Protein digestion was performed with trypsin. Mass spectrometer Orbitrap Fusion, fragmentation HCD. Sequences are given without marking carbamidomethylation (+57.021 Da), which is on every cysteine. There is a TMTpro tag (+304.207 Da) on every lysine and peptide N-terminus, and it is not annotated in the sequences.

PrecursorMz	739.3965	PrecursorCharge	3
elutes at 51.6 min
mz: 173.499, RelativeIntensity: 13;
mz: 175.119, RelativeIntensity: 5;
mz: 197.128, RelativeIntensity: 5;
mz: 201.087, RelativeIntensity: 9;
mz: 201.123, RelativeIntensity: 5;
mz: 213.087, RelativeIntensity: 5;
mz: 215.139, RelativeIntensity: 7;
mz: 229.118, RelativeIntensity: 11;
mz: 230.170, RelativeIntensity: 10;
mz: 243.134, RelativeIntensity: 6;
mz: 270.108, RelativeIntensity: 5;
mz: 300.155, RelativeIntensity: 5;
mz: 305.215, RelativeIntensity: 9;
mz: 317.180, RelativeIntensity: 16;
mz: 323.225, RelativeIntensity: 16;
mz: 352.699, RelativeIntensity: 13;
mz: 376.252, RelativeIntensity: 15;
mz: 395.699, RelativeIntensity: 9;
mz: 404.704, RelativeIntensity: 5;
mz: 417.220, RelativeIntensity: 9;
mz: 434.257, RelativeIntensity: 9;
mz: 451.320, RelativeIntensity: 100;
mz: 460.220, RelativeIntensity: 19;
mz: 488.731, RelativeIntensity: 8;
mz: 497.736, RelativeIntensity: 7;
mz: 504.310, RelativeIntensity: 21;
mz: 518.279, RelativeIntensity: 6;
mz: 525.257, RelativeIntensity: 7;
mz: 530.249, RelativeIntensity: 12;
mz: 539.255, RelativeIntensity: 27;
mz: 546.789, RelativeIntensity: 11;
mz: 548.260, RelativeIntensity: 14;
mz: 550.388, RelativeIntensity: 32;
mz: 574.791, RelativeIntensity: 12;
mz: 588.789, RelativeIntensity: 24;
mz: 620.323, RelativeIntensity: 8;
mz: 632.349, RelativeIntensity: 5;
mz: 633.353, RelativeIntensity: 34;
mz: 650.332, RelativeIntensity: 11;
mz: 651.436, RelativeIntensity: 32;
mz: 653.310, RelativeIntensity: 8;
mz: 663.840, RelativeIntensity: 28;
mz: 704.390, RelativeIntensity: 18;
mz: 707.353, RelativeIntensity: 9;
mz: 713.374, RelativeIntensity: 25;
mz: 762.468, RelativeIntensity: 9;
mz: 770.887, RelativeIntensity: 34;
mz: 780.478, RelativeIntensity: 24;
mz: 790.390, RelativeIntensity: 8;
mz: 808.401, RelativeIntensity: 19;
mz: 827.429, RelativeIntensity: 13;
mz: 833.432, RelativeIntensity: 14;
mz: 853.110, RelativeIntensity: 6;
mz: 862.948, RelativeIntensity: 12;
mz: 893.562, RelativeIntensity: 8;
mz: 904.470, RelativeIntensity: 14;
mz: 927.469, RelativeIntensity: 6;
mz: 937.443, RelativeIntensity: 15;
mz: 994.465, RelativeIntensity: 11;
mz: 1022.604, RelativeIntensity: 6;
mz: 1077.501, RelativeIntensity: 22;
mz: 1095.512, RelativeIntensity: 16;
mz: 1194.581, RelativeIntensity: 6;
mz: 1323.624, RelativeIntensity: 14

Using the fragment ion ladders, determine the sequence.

Neutral precursor mass: 2215.168 Da, from m/z 739.3965 at charge 3+.

Stepping through the y ions from the C-terminus, beginning from water plus a proton (19.018):
y1 451.320: +432.302 = K(+304.21)
y2 550.388: +99.068 = V
y3 651.436: +101.048 = T
y4 780.478: +129.042 = E
y5 893.562: +113.084 = L/I
y6 1022.604: +129.042 = E
Subtracting the last y ion from MH+: 1193.57 = a gap, left open

From the N-terminus, the b series, with one proton (1.007) as its origin:
b1 434.257: +433.250 = E with the terminal +304.21
b3 650.332: +216.075 = possibly D + T, or E + S
b4 707.353: +57.021 = G
b5 808.401: +101.048 = T
b6 937.443: +129.042 = E
b7 994.465: +57.022 = G
b8 1095.512: +101.047 = T
b9 1194.581: +99.069 = V
b10 1323.624: +129.043 = E

What the steps support is E<216.075>GTEGTVELETVK; they leave the rest open. Any L could be I.

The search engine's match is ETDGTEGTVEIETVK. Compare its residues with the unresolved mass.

Gap 216.075 -> TD (216.075)
Total: 2215.172 Da calculated, 2215.168 Da from the precursor.

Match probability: 99%
Labelled peaks: [(305.215, "intact tag"), (434.257, "b1+"), (451.320, "y1+"), (550.388, "y2+"), (650.332, "b3+"), (651.436, "y3+"), (707.353, "b4+"), (762.468, "y4-H2O+"), (780.478, "y4+"), (790.390, "b5-H2O+"), (808.401, "b5+"), (893.562, "y5+"), (937.443, "b6+"), (994.465, "b7+"), (1022.604, "y6+"), (1077.501, "b8-H2O+"), (1095.512, "b8+"), (1194.581, "b9+"), (1323.624, "b10+")]